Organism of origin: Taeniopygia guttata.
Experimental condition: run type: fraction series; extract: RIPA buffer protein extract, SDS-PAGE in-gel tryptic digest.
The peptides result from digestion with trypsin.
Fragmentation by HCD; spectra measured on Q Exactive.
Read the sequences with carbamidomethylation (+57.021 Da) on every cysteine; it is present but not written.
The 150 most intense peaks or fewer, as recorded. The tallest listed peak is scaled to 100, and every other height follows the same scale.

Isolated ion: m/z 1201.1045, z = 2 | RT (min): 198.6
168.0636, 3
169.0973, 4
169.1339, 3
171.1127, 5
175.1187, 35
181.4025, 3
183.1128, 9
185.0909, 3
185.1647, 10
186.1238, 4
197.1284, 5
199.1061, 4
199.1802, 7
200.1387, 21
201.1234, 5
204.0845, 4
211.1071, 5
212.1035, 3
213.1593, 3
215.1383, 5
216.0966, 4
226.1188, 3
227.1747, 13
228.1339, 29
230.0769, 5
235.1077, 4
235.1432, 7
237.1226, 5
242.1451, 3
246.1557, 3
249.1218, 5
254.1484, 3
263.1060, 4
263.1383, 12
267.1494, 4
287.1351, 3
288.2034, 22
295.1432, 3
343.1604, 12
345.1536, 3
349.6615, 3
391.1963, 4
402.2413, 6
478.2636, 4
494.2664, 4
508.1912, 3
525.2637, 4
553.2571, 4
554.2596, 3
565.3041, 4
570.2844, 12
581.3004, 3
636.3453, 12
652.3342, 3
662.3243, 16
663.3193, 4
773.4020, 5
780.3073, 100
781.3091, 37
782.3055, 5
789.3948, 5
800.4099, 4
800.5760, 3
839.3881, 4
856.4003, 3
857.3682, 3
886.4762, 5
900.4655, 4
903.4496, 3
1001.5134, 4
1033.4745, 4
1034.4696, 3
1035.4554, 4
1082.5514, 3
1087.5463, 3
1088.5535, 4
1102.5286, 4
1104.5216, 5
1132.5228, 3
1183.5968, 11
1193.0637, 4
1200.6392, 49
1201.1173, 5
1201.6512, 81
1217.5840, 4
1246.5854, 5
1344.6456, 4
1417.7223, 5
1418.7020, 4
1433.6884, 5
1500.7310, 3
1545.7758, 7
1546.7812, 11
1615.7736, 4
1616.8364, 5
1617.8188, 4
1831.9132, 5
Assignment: NLDNLSQALSELSNLH(ox)AYNLR
Conf.: moderate
Alternative assignments: n/a
Observed mass: 2400.194 Da
Ion assignments: 175.1187 is y1, 200.1387 is a2, 211.1071 is b2-NH3, 228.1339 is b2, 287.1351 is internal-SQA, 288.2034 is y2, 343.1604 is b3, 391.1963 is internal-YNL, 402.2413 is y3, 553.2571 is b5-NH3, 565.3041 is y4, 570.2844 is b5, 636.3453 is y5, 773.4020 is y13++, 789.3948 is y6, 800.4099 is y14-NH3++, 839.3881 is b8-NH3, 856.4003 is b8, 1087.5463 is y19++, 1545.7758 is y13, 1546.7812 is y13 13C, 1616.8364 is y14, 1831.9132 is y16